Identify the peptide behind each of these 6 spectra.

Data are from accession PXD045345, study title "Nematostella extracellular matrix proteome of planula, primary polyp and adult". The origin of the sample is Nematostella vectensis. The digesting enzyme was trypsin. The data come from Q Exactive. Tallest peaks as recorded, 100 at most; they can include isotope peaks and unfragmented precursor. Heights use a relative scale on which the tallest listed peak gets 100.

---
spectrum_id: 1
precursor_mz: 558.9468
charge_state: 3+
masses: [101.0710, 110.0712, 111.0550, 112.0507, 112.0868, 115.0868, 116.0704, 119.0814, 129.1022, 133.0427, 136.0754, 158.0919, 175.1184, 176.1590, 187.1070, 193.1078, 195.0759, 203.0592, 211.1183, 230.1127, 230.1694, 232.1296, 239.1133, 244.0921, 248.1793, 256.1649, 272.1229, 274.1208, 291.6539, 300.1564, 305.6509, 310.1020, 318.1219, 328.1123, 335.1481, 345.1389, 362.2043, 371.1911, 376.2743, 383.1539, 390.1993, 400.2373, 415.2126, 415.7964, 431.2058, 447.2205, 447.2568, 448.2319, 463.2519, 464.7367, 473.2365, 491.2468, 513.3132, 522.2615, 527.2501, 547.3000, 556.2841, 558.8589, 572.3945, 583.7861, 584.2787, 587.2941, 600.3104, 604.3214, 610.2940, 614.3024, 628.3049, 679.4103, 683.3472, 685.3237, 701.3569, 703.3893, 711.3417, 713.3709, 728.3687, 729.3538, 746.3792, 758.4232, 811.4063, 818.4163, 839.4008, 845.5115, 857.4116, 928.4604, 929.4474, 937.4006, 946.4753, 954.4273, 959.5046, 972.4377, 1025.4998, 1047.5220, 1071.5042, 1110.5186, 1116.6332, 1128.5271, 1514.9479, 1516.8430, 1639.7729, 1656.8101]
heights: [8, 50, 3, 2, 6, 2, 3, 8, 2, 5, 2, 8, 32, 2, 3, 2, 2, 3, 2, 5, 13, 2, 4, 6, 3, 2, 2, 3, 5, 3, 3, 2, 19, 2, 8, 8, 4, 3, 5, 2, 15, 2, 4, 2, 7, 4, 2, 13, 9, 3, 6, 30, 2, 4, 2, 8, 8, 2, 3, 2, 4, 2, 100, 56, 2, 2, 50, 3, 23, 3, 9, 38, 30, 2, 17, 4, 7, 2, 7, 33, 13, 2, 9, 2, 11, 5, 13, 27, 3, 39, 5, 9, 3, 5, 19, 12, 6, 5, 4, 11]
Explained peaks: {"175.12": "y1+", "335.15": "y2+", "448.23": "y3+", "547.30": "y4+", "604.32": "y5+", "703.39": "y6+", "818.42": "y7+", "946.48": "y8+", "1047.52": "y9+", "390.20": "b1+", "491.25": "b2+", "628.30": "b3+", "729.35": "b4+", "857.41": "b5+", "972.44": "b6+", "1071.50": "b7+", "1128.53": "b8+", "614.30": "b9++", "158.09": "y1-NH3+", "318.12": "y2-NH3+", "431.21": "y3-NH3+", "587.29": "y5-NH3+", "928.46": "y8-H2O+", "929.45": "y8-NH3+", "464.74": "y8-H2O++", "583.79": "y10-H2O++", "584.28": "y10-NH3++", "473.24": "b2-H2O+", "610.29": "b3-H2O+", "305.65": "b3-H2O++", "711.34": "b4-H2O+", "839.40": "b5-H2O+", "954.43": "b6-H2O+", "527.25": "b7-H2O++", "1110.52": "b8-H2O+", "362.20": "a1+", "463.25": "a2+", "600.31": "a3+", "701.36": "a4+", "211.12": "internal TH-CO", "230.11": "internal TQ", "239.11": "internal TH", "244.09": "internal QD", "256.16": "internal VGV", "272.12": "internal DVG", "274.12": "internal IC[Carbamidomethyl]", "345.14": "internal TQD", "371.19": "internal DVGV", "101.07": "Q immonium", "110.07": "H immonium", "112.09": "R-NH3 immonium", "133.04": "C(cam) immonium", "230.17": "tag ion"}
Peptide candidates:
* [TMT6plex]-C[Carbamidomethyl]THTQDVGVIC[Carbamidomethyl]R	near certain, 99%
Modifications: a TMT 6/10/11-plex tag on the N-terminus, carbamidomethylation on C1 and carbamidomethylation on C11; Molecular formula: C65[13C]4H116N21[15N]O22S2; Bond coverage: 11 of 11

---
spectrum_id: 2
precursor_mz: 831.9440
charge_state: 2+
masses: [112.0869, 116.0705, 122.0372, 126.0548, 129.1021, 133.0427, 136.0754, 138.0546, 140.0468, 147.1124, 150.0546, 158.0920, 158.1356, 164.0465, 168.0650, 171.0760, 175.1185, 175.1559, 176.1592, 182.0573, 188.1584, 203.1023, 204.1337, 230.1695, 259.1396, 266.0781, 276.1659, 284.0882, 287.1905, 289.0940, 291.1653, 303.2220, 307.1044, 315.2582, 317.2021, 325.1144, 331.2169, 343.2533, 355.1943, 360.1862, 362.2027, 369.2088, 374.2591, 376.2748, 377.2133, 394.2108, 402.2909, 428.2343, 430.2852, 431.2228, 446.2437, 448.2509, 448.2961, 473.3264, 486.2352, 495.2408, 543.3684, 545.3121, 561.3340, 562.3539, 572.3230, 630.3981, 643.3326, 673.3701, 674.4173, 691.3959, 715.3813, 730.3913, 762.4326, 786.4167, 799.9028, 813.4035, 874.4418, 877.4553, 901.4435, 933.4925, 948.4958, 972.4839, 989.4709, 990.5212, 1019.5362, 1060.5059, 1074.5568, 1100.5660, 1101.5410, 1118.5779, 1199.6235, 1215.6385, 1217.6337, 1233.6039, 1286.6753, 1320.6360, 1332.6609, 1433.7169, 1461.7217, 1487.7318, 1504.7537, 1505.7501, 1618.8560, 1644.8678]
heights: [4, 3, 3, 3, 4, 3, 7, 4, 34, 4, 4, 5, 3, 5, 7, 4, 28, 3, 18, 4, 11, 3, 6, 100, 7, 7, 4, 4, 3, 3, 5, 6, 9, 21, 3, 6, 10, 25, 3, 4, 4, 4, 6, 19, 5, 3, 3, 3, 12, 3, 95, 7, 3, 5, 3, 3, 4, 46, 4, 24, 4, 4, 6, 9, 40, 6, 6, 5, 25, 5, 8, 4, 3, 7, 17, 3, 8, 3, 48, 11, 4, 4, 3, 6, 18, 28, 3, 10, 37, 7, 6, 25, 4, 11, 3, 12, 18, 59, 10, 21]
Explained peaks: {"175.12": "y1+", "276.17": "y2+", "377.21": "y3+", "448.25": "y4+", "561.33": "y5+", "674.42": "y6+", "933.49": "y9+", "990.52": "y10+", "1118.58": "y11+", "1233.60": "y12+", "1320.64": "y13+", "343.25": "b1+", "430.29": "b2+", "545.31": "b3+", "673.37": "b4+", "730.39": "b5+", "874.44": "b7+", "989.47": "b8+", "1215.64": "b10+", "1286.68": "b11+", "158.09": "y1-NH3+", "259.14": "y2-NH3+", "360.19": "y3-NH3+", "431.22": "y4-NH3+", "1100.57": "y11-H2O+", "1101.54": "y11-NH3+", "315.26": "a1+", "402.29": "a2+", "112.09": "R-NH3 immonium", "230.17": "tag ion"}
Peptide candidates:
* [TMT6plex]-LSDQGGSDIIATTR	near certain, 99%
Modifications: a TMT 6/10/11-plex tag on the N-terminus; Molecular formula: C66[13C]4H120N19[15N]O26; Bond coverage: 12 of 13

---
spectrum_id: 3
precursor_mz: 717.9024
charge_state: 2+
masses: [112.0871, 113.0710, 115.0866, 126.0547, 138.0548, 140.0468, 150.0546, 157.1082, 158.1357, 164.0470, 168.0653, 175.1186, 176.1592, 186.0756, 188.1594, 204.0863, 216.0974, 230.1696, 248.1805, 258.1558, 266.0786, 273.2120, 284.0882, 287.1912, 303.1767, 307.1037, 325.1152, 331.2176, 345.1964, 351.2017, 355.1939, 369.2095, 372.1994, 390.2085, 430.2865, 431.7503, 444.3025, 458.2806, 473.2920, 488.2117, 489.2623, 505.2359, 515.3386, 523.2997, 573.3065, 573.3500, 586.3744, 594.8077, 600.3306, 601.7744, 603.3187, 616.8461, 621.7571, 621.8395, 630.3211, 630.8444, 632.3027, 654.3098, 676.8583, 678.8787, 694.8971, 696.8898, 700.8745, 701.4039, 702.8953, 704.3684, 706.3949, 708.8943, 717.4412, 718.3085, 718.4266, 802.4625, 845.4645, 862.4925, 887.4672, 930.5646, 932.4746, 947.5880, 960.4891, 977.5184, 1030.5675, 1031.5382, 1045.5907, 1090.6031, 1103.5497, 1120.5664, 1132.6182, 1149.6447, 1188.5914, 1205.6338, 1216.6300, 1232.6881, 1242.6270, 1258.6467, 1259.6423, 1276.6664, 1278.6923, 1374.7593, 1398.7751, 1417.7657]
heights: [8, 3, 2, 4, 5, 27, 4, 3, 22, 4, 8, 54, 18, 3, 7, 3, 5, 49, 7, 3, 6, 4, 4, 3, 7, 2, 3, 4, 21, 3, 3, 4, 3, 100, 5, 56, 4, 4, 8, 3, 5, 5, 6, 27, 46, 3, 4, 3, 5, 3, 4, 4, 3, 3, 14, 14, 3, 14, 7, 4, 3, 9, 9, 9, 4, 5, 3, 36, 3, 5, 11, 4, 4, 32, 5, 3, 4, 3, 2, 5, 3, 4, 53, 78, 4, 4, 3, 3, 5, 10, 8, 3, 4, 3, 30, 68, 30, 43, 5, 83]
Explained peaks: {"175.12": "y1+", "303.18": "y2+", "390.21": "y3+", "505.24": "y4+", "862.49": "y5+", "431.75": "y5++", "977.52": "y6+", "489.26": "y6++", "1090.60": "y7+", "345.20": "b1+", "458.28": "b2+", "573.31": "b3+", "930.56": "b4+", "1045.59": "b5+", "523.30": "b5++", "1132.62": "b6+", "630.84": "b7++", "157.11": "y1-H2O+", "372.20": "y3-H2O+", "488.21": "y4-NH3+", "845.46": "y5-NH3+", "960.49": "y6-NH3+", "621.84": "b7-H2O++", "430.29": "a2+", "708.89": "precursor-H2O++", "216.10": "internal SQ", "473.29": "internal DK[TMT6plex]", "586.37": "internal LDK[TMT6plex]", "701.40": "internal LDK[TMT6plex]D", "112.09": "R-NH3 immonium", "230.17": "tag ion"}
Peptide candidates:
* [TMT6plex]-DLDK[TMT6plex]DSQR	near certain, 99%
Modifications: a TMT 6/10/11-plex tag on the N-terminus and a TMT 6/10/11-plex tag on K4; Molecular formula: C54[13C]8H105N15[15N]2O21; Bond coverage: 7 of 7

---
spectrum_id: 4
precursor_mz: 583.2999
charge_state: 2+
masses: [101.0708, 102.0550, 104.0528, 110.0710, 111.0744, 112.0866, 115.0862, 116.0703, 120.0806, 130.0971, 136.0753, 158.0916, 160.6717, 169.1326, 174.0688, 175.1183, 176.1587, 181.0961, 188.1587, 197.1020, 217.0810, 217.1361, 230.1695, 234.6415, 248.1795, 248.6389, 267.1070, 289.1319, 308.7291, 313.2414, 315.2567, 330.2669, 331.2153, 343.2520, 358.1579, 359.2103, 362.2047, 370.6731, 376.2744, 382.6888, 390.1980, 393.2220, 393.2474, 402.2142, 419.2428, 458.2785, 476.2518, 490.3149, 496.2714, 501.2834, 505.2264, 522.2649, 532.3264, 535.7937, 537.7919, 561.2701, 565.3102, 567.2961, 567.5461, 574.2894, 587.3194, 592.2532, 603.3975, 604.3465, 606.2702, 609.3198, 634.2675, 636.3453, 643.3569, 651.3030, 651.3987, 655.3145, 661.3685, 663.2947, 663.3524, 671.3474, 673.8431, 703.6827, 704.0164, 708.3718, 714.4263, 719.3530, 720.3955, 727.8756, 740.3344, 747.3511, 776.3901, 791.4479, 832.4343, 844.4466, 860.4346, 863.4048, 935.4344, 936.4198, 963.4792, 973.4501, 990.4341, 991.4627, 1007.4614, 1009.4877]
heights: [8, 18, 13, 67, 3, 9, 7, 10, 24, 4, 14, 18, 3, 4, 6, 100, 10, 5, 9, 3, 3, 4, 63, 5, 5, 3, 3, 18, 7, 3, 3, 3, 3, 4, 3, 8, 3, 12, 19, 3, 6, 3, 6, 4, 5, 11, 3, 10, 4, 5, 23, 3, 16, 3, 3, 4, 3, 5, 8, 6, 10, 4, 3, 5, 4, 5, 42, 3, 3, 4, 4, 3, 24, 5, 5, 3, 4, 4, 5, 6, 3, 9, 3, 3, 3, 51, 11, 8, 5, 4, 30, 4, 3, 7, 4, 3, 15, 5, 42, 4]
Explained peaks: {"175.12": "y1+", "419.24": "y3+", "532.33": "y4+", "661.37": "y5+", "776.39": "y6+", "390.20": "b1+", "505.23": "b2+", "634.27": "b3+", "747.35": "b4+", "860.43": "b5+", "991.46": "b6+", "158.09": "y1-NH3+", "289.13": "y2-NH3+", "402.21": "y3-NH3+", "643.36": "y5-H2O+", "362.20": "a1+", "606.27": "a3+", "719.35": "a4+", "832.43": "a5+", "963.48": "a6+", "574.29": "precursor-H2O++", "358.16": "internal DEL", "102.06": "E immonium", "104.05": "M immonium", "112.09": "R-NH3 immonium", "230.17": "tag ion"}
Peptide candidates:
* [TMT6plex]-C[Carbamidomethyl]DELLMR	near certain, 99%
Modifications: a TMT 6/10/11-plex tag on the N-terminus and carbamidomethylation on C1; Molecular formula: C45[13C]4H85N12[15N]O15S2; Bond coverage: 6 of 6

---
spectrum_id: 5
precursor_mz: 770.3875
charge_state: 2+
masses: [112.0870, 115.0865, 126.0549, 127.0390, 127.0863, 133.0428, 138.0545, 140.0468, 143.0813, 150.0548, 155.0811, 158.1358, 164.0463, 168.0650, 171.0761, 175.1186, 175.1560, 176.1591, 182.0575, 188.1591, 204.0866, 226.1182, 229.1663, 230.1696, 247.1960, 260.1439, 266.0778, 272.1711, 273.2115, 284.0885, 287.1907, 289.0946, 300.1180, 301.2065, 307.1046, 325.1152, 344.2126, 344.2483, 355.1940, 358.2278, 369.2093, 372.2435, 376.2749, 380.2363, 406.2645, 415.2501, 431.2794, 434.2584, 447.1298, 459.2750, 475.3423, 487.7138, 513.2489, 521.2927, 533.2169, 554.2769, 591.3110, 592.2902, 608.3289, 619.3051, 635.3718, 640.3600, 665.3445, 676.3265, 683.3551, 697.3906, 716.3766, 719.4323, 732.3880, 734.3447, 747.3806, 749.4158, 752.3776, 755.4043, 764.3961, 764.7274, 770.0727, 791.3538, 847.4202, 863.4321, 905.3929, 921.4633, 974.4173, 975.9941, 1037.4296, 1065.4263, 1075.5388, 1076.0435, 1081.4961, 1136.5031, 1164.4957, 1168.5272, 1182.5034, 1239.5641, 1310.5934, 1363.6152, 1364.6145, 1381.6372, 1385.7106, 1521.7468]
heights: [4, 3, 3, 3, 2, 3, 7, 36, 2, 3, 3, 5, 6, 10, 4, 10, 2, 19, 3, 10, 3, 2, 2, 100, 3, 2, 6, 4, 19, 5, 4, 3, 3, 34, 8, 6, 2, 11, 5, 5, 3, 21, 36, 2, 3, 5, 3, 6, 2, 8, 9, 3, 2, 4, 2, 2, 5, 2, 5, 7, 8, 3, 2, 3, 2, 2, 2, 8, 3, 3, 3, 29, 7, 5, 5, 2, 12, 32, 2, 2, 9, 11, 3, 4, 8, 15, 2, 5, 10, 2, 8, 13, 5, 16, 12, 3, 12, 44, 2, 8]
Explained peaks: {"376.27": "y1+", "475.34": "y2+", "635.37": "y3+", "749.42": "y4+", "921.46": "y6+", "1081.50": "y7+", "1168.53": "y8+", "1239.56": "y9+", "301.21": "b1+", "372.24": "b2+", "459.28": "b3+", "619.31": "b4+", "676.33": "b5+", "791.35": "b6+", "905.39": "b7+", "1065.43": "b8+", "1164.50": "b9+", "732.39": "y4-NH3+", "847.42": "y5-NH3+", "273.21": "a1+", "344.25": "a2+", "431.28": "a3+", "591.31": "a4+", "1037.43": "a8+", "1136.50": "a9+", "447.13": "internal C[Carbamidomethyl]GDN", "133.04": "C(cam) immonium", "230.17": "tag ion"}
Peptide candidates:
* [TMT6plex]-AASC[Carbamidomethyl]GDNC[Carbamidomethyl]VK[TMT6plex]	near certain, 99%
Modifications: a TMT 6/10/11-plex tag on the N-terminus, carbamidomethylation on C4, carbamidomethylation on C8 and a TMT 6/10/11-plex tag on K10; Molecular formula: C56[13C]8H108N16[15N]2O21S2; Bond coverage: 9 of 9

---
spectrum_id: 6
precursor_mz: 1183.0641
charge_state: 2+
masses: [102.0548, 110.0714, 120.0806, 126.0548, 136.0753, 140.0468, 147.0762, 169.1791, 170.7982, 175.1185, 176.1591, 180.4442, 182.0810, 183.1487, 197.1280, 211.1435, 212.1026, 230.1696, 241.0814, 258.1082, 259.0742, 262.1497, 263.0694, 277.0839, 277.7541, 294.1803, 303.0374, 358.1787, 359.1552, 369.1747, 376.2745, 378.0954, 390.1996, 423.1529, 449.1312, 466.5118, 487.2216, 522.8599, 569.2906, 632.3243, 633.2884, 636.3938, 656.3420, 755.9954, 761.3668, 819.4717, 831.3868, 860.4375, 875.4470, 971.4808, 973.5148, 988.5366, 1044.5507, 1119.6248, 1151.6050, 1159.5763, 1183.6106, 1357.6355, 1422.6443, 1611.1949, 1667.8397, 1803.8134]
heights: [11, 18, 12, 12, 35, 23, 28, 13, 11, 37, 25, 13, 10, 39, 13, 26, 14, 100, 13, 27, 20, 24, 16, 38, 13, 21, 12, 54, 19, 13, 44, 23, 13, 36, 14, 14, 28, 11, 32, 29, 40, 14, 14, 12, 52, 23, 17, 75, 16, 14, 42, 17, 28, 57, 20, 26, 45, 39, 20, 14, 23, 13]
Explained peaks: {"147.08": "y1+", "423.15": "y3+", "633.29": "y5+", "831.39": "y7+", "390.20": "b1+", "632.32": "b3+", "761.37": "b4+", "860.44": "b5+", "973.51": "b6+", "1044.55": "b7+", "1159.58": "b8+", "258.11": "y2-H2O+", "359.16": "y3-CH4SO+", "569.29": "y5-CH4SO+", "1357.64": "b10-CH4SO+", "358.18": "internal PIM[Oxidation]", "378.10": "internal DM[Oxidation]D", "449.13": "internal ADM[Oxidation]D", "487.22": "internal PIM[Oxidation]E", "102.05": "E immonium", "230.17": "tag ion"}
Peptide candidates:
* [TMT6plex]-C[Carbamidomethyl]IEEVLADM[Oxidation]DIPTPIM[Oxidation]EQ	near certain, 99%
Modifications: a TMT 6/10/11-plex tag on the N-terminus, carbamidomethylation on C1, oxidation on M9 and oxidation on M16; Molecular formula: C97[13C]4H166N21[15N]O36S3; Bond coverage: 11 of 17